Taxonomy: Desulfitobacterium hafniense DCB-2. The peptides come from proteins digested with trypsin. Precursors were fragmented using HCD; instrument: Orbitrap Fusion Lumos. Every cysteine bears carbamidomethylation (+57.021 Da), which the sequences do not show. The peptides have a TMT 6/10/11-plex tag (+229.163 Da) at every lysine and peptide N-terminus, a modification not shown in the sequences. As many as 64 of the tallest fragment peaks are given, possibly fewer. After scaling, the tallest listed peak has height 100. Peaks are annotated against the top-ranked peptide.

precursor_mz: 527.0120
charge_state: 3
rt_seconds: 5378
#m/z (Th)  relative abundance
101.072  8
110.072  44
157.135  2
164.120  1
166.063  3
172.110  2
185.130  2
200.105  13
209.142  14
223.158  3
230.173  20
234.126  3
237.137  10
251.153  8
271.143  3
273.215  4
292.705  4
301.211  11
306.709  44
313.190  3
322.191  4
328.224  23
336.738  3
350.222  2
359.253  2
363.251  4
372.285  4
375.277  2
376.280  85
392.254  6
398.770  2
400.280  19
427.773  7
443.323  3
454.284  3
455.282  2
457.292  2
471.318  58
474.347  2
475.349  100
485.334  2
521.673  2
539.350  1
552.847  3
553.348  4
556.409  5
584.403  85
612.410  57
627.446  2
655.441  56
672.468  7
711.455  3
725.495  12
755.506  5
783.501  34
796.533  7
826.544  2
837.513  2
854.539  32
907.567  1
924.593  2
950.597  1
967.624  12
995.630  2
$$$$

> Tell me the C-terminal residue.
K = lysine.

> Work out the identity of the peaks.
376.280 -> y1, 475.349 -> y2, 612.410 -> y3, 306.709 -> y3 2+, 725.495 -> y4, 363.251 -> y4 2+, 796.533 -> y5, 398.770 -> y5 2+, 924.593 -> y6, 995.630 -> y7, 301.211 -> b1, 400.280 -> b2, 471.318 -> b3, 584.403 -> b4, 655.441 -> b5, 783.501 -> b6, 854.539 -> b7, 967.624 -> b8, 552.847 -> b9 2+, 359.253 -> y1-NH3, 907.567 -> y6-NH3, 454.284 -> y6-NH3 2+, 837.513 -> b7-NH3, 950.597 -> b8-NH3, 273.215 -> a1, 372.285 -> a2, 443.323 -> a3, 556.409 -> a4, 627.446 -> a5, 755.506 -> a6, 826.544 -> a7, 157.135 -> int(AL-CO), 172.110 -> int(AQ-CO), 185.130 -> int(AL), 200.105 -> int(AQ), 209.142 -> int(HV-CO), 223.158 -> int(LH-CO), 237.137 -> int(HV), 251.153 -> int(LH), 271.143 -> int(AQA), 313.190 -> int(LAQ), 322.191 -> int(ALH), 350.222 -> int(LHV), 101.072 -> immonium Q, 110.072 -> immonium H, 230.173 -> tag ion, 553.348 -> b9 2+ iso1

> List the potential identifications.
AVALAQALHVK (confident)

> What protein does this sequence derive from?
Hydroxypyruvate isomerase (Dhaf_1174, B8G117), residues 94 to 104.

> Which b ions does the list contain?
b1, b2, b3, b4, b5, b6, b7, b8 and b9.

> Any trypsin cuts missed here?
Missed cleavages: none.